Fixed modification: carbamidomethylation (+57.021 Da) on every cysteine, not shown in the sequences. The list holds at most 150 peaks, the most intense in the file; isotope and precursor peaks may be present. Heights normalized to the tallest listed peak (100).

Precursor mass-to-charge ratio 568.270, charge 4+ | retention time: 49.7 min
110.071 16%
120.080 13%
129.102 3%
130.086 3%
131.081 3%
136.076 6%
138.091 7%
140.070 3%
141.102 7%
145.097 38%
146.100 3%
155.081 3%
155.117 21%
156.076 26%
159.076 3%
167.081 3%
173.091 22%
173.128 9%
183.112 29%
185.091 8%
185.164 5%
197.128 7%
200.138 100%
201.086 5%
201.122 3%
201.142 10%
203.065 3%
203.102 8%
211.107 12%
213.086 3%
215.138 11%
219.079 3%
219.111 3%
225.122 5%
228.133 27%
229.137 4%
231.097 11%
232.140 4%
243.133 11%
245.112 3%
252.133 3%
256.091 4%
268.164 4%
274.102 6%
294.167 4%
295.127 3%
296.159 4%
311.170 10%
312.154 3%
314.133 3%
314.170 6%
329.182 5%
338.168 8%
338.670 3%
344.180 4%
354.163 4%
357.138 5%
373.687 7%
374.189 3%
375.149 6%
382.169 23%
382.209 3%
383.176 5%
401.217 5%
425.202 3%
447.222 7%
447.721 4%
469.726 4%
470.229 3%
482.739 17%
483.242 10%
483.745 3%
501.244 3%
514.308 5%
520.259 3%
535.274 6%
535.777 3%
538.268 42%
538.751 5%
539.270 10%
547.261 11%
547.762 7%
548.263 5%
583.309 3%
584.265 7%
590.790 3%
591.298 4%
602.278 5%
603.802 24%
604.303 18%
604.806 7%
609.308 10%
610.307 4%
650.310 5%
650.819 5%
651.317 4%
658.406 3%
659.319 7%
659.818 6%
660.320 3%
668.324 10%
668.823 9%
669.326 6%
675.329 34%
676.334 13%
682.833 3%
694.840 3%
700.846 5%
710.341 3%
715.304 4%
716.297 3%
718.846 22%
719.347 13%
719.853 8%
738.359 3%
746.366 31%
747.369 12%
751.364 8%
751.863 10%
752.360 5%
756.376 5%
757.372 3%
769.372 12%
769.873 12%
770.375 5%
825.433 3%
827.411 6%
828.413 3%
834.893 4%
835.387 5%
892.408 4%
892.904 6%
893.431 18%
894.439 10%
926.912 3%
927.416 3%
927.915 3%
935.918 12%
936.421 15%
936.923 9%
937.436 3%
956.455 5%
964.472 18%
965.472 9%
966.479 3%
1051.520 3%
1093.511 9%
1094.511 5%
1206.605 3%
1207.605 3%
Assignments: 156.076 [y1], 382.169 [y3], 538.268 [y4], 675.329 [y5], 338.168 [y5^2], 746.366 [y6], 373.687 [y6^2], 893.431 [y7], 447.222 [y7^2], 964.472 [y8], 482.739 [y8^2], 1093.511 [y9], 547.261 [y9^2], 1206.605 [y10], 603.802 [y10^2], 668.324 [y11^2], 718.846 [y12^2], 769.372 [y13^2], 834.893 [y14^2], 892.408 [y15^2], 935.918 [y16^2], 228.133 [b2], 329.182 [b3], 602.278 [b6], 520.259 [y4-18], 538.751 [y9-17^2], 659.319 [y11-18^2], 710.341 [y12-17^2], 926.912 [y16-18^2], 211.107 [b2-17], 311.170 [b3-18], 312.154 [b3-17], 382.209 [b4-18], 584.265 [b6-18], 715.304 [b7-18], 716.297 [b7-17], 200.138 [a2], 131.081 [int. AS-28], 145.097 [int. TA-28], 155.081 [int. TA-18], 159.076 [int. AS], 173.091 [int. TA], 185.091 [int. TT-18], 197.128 [int. LT-18], 201.086 [int. EA], 203.065 [int. SD], 203.102 [int. TT], 213.086 [int. TE-18], 215.138 [int. LT], 219.111 [int. AF], 225.122 [int. EL-18], 231.097 [int. TE], 243.133 [int. EL], 256.091 [int. ASD-18], 274.102 [int. ASD], 294.167 [int. HR], 296.159 [int. LEA-18], 314.170 [int. LEA], 344.180 [int. TEL], 375.149 [int. TASD], 110.071 [H immonium], 120.080 [F immonium], 146.100 [int. TA-28 M+1], 201.142 [a2 M+1], 229.137 [b2 M+1], 338.670 [y5^2 M+1], 374.189 [y6^2 M+1], 383.176 [y3 M+1], 447.721 [y7^2 M+1], 483.242 [y8^2 M+1], 483.745 [y8^2 M+2], 539.270 [y4 M+1], 547.762 [y9^2 M+1], 548.263 [y9^2 M+2], 604.303 [y10^2 M+1], 604.806 [y10^2 M+2], 659.818 [y11-18^2 M+1], 660.320 [y11-18^2 M+2], 668.823 [y11^2 M+1], 669.326 [y11^2 M+2], 676.334 [y5 M+1], 719.347 [y12^2 M+1], 719.853 [y12^2 M+2], 747.369 [y6 M+1], 769.873 [y13^2 M+1], 770.375 [y13^2 M+2], 892.904 [y15^2 M+1], 894.439 [y7 M+1], 927.416 [y16-18^2 M+1], 927.915 [y16-18^2 M+2], 936.421 [y16^2 M+1], 936.923 [y16^2 M+2], 965.472 [y8 M+1], 966.479 [y8 M+2], 1094.511 [y9 M+1], 1207.605 [y10 M+1]
Candidate sequences: {"NLTASDMTTELEAFAHRPEH": "high, 90%"}
Mods: none
Calculated monoisotopic mass: 2269.0433 Da
Explained intensity: 78%
Cleavages seen: 17 of 19
Measured neutral mass: 2269.051 Da

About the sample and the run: Biological source: Homo sapiens. Fragmentation type: HCD.